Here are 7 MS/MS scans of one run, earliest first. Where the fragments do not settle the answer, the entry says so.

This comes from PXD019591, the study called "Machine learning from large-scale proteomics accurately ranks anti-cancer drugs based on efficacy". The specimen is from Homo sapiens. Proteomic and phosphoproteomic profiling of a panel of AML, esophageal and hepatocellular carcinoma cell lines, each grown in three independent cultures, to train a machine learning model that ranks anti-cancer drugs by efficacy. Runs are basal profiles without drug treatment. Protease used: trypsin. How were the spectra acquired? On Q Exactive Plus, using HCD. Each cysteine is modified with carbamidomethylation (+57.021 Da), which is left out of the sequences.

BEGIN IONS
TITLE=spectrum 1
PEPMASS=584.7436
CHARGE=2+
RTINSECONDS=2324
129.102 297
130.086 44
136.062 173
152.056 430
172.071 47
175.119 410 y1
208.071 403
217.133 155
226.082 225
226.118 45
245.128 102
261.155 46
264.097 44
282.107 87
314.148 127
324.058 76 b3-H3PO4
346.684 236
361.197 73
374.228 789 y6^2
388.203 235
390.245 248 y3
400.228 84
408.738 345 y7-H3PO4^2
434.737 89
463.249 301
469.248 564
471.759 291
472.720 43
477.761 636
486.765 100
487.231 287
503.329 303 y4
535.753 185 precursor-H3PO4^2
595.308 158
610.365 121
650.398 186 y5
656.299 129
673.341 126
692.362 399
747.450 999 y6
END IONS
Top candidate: S(ph)SS(ph)PFLSKR, 60%; else SS(ph)S(ph)PFLSKR, 35%
These differ only in where the modification sits.

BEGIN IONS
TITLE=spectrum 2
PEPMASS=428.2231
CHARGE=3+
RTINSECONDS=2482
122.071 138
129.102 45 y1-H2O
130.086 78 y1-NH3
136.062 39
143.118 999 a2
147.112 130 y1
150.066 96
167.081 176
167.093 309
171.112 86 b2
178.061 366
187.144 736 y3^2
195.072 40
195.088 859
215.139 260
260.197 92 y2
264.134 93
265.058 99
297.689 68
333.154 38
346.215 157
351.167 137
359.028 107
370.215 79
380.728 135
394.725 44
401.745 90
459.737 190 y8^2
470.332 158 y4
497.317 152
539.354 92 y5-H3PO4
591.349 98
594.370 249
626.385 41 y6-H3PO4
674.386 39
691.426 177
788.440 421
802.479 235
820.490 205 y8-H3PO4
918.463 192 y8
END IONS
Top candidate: GLGHPPSS(ph)PLLK, 80%; else GLGHPPS(ph)SPLLK, 20%
These differ only in where the modification sits.

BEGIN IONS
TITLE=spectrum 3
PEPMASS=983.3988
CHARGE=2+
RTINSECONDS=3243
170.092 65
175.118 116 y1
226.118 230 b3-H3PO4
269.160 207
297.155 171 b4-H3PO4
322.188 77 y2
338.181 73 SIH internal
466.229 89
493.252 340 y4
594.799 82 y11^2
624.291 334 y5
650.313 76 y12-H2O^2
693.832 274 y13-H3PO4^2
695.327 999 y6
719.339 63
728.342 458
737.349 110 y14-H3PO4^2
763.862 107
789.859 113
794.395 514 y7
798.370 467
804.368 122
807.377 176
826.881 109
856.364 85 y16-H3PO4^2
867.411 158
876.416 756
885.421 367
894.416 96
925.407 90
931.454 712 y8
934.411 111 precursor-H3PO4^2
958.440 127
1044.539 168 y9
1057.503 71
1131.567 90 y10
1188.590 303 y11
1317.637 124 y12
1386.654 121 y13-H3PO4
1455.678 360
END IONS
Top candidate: VGS(ph)ASS(ph)EGSIHVAMGNFR, 90%; else VGSAS(ph)S(ph)EGSIHVAMGNFR, 5%
These differ only in where the modification sits.

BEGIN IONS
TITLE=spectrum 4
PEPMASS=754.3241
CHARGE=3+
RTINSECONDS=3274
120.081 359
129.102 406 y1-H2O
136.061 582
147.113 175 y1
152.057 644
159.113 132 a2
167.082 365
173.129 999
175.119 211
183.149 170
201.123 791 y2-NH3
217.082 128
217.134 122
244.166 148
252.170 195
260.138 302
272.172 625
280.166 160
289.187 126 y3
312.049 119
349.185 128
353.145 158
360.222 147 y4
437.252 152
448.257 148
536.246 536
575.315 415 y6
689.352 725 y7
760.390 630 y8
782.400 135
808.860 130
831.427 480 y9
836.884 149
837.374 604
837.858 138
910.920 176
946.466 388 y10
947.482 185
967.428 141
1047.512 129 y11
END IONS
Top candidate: VSS(ph)PLPS(ph)PSAMTDAANSQAAAK, 35%; else VSSPLPS(ph)PS(ph)AMTDAANSQAAAK, 25%; else VS(ph)S(ph)PLPSPSAMTDAANSQAAAK, 10%; else VS(ph)SPLPS(ph)PSAMTDAANSQAAAK, 10%
These differ only in where the modification sits.

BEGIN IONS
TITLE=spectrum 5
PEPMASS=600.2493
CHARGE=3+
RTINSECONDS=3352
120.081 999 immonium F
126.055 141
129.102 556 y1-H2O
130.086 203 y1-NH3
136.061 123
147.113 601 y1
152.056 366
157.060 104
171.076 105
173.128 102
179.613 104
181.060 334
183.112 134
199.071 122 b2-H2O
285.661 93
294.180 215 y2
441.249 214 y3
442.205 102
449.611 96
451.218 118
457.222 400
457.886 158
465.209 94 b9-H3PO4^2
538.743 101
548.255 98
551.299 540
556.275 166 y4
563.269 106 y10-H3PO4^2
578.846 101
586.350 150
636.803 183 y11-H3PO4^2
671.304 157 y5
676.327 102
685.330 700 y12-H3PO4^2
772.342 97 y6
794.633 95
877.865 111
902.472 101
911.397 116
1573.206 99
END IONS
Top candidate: ESDPFRGS(ph)ATDDFFK, 98%

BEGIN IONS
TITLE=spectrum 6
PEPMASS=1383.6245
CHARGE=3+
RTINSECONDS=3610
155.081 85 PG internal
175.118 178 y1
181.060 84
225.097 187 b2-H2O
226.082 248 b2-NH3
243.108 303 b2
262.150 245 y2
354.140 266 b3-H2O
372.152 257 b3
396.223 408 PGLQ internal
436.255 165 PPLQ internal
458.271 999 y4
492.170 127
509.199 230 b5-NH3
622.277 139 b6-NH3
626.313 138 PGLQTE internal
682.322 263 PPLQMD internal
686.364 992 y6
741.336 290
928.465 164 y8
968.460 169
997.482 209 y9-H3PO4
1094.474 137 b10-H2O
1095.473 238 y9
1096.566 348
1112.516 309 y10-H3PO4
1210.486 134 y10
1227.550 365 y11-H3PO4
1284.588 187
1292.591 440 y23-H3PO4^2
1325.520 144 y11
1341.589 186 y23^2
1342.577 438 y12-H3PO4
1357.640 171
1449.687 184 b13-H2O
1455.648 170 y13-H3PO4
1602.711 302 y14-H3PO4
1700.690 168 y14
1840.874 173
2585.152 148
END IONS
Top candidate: QNEPGLQTEDVQKPPLQMDNSVFLDDDS(ph)NQPMPVSR, 90%
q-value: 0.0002

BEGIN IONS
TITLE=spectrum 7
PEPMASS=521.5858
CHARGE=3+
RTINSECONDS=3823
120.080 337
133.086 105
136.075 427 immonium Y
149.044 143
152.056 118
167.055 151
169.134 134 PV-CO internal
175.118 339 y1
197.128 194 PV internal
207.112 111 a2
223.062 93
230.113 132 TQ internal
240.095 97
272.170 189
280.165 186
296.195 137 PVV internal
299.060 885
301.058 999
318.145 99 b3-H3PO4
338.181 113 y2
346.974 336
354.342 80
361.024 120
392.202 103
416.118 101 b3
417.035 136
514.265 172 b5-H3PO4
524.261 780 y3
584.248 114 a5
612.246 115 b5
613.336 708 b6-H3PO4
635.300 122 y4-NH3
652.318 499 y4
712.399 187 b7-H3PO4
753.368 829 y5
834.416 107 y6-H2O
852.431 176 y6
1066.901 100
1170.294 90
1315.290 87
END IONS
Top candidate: AYT(ph)PVVVTQWYR, 99%